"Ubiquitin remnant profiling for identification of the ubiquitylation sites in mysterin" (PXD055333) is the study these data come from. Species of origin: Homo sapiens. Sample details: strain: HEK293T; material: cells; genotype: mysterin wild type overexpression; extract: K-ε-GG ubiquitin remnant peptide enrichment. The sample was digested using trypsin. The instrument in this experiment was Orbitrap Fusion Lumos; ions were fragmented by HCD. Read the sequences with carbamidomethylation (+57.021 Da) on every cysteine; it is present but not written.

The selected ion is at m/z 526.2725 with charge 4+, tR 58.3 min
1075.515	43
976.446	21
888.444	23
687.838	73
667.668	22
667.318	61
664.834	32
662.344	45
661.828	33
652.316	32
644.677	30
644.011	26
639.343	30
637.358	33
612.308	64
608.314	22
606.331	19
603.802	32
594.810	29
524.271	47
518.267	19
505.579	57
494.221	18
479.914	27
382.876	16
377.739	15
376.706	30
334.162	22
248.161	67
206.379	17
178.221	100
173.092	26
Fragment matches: 173.092 is b2, 248.161 is y2, 334.162 is b6^2, 524.271 is y4, 603.802 is y10-NH3^2, 612.308 is y10^2, 637.358 is y5, 664.834 is b12^2, 667.318 is b6, 667.668 is y17^3, 888.444 is y7
Putative peptide: TANKDHLVTAYNHLFETK
Probability correct: 99%
Formula: C94H144N26O29 | Precursor mass error: +0.8 ppm | Intensity explained: 38% | Protein match: Peptidyl-prolyl cis-trans isomerase FKBP3 (FKBP3, Q00688) | Residues whose order the peaks leave open: N3-H6, L7-V8, T9-Y11, F15-E16, T17-K18